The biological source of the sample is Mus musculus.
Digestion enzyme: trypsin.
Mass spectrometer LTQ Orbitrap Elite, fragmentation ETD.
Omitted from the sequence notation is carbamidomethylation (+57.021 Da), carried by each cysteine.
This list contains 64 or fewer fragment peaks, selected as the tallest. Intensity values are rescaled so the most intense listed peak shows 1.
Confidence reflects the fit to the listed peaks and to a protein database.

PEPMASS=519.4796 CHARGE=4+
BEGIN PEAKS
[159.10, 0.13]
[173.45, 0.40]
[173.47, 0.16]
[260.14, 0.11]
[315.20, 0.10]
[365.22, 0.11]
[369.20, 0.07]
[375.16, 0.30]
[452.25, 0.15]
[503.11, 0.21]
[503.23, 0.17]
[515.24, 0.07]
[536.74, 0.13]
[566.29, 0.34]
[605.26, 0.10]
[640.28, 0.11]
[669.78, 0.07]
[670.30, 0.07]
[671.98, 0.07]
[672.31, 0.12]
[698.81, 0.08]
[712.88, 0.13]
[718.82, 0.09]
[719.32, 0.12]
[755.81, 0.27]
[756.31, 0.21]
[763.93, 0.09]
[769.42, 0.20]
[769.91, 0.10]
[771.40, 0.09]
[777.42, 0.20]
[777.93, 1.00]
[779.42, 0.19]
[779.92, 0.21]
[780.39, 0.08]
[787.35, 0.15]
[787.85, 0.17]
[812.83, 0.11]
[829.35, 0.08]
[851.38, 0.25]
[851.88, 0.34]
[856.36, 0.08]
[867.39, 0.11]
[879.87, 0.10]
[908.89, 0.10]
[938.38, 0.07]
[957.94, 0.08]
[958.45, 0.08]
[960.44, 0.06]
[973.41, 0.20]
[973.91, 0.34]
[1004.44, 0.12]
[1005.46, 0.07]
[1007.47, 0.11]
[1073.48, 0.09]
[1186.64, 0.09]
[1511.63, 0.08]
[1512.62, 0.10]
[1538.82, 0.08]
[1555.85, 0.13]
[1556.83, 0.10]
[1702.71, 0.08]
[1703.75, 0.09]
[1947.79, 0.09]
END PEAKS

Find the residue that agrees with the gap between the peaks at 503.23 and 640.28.
With a residue mass of 137.06, histidine (H) matches the gap of 137.05.

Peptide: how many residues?
Peptide length = 17 residues.

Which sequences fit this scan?
LAYSNDGEHWM(ox)VHQDEK (confidence 0.99)

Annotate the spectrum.
260.14: z2; 365.22: c3; 375.16: z3; 452.25: c4; 503.23: z4; 536.74: z8++; 566.29: c5; 605.26: z9++; 640.28: z5; 669.78: z10++; 718.82: c12++; 719.32: c12++ 13C; 755.81: z12++; 787.35: c13++; 787.85: c13++ 13C; 812.83: z13++; 851.38: c14++; 851.88: c14++ 13C; 856.36: z14++; 867.39: c8; 908.89: c15++; 973.41: c16++; 973.91: c16++ 13C; 1004.44: c9; 1073.48: z8+H; 1511.63: z12+H